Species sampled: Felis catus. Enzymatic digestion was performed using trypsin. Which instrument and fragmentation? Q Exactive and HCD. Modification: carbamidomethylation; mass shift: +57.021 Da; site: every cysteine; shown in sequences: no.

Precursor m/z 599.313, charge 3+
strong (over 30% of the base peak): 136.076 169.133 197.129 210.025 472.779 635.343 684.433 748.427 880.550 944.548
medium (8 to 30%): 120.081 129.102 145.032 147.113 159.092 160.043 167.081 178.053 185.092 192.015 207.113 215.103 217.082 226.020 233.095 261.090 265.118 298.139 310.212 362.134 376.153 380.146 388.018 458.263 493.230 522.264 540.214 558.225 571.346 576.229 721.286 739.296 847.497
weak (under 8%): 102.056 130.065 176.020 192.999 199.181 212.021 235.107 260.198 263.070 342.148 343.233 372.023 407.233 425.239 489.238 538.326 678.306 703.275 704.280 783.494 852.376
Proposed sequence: EMVDTYLPVILDM(ox)IK
How sure: secure, 99%
Formula: C81H134N16O25S2 | Monoisotopic mass: 1794.9147 Da | Explained intensity: 59% | Backbone bonds with an ion: 11 of 14 | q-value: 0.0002 | Source protein: Prosaposin (PSAP, A0ABI7YHN0) | Species: Felis catus | Neutral mass: 1794.917 Da
Peaks accounted for:
mz,ion
102.056,a1
129.102,y1-H2O
136.076,immonium Y
147.113,y1
233.095,a2
260.198,y2
261.090,b2
310.212,internal LPV
342.148,b3-H2O
343.233,y3-CH4SO
362.134,internal DTY-H2O
376.153,internal LDM(ox)
380.146,internal DTY
407.233,y3
458.263,y4-CH4SO
472.779,y8²⁺
489.238,internal ILDM(ox)
493.230,internal DTYL
522.264,y4
538.326,internal PVILD
558.225,b5-H2O
571.346,y5-CH4SO
576.229,b5
635.343,y5
684.433,y6-CH4SO
721.286,b6-H2O
739.296,b6
748.427,y6
783.494,y7-CH4SO
847.497,y7
852.376,b7
880.550,y8-CH4SO
944.548,y8